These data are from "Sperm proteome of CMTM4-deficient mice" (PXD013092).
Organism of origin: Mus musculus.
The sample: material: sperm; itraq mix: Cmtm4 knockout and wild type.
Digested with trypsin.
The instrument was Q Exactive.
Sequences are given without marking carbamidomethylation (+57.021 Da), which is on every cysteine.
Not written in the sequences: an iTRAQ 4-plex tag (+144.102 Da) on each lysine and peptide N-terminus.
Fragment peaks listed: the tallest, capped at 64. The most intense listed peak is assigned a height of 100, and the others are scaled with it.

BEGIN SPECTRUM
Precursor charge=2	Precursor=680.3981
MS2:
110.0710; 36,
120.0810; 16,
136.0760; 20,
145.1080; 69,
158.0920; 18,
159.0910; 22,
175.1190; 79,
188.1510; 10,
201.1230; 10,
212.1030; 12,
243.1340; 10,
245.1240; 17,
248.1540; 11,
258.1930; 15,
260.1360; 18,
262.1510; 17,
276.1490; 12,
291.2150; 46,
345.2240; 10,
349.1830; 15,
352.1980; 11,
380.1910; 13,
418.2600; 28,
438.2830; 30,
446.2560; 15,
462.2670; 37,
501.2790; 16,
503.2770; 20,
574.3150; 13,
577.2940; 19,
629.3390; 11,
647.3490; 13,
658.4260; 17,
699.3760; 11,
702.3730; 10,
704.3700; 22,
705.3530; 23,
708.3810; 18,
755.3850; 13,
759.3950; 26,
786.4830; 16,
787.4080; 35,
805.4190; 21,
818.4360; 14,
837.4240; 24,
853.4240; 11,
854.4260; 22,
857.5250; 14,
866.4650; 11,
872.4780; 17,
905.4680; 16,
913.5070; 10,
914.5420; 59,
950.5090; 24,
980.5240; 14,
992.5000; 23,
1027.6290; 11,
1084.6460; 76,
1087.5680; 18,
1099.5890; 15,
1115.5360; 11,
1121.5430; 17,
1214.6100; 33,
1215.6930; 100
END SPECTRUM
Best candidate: MGLGAQGLILSR
Probability: 0.99
Mods: only the fixed ones
Molecular formula: C56[13C]3H106N17[15N]O16S
Calculated monoisotopic mass: 1358.7826 Da
Precursor error: -0.7 ppm
Explained intensity: 38%
Backbone bonds with an ion: 10 of 11
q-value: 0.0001
Precursor neutral mass: 1358.782 Da
Peptide ends: one end was not made by the enzyme
Annotated peaks: 145.1080 = intact tag | 158.0920 = y1-NH3+ | 175.1190 = y1+ | 245.1240 = y2-NH3+ | 248.1540 = a1+ | 262.1510 = y2+ | 276.1490 = b1+ | 418.2600 = a3+ | 446.2560 = b3+ | 503.2770 = b4+ | 574.3150 = b5+ | 658.4260 = y6+ | 702.3730 = b6+ | 759.3950 = b7+ | 786.4830 = y7+ | 857.5250 = y8+ | 872.4780 = b8+ | 914.5420 = y9+ | 1027.6290 = y10+ | 1084.6460 = y11+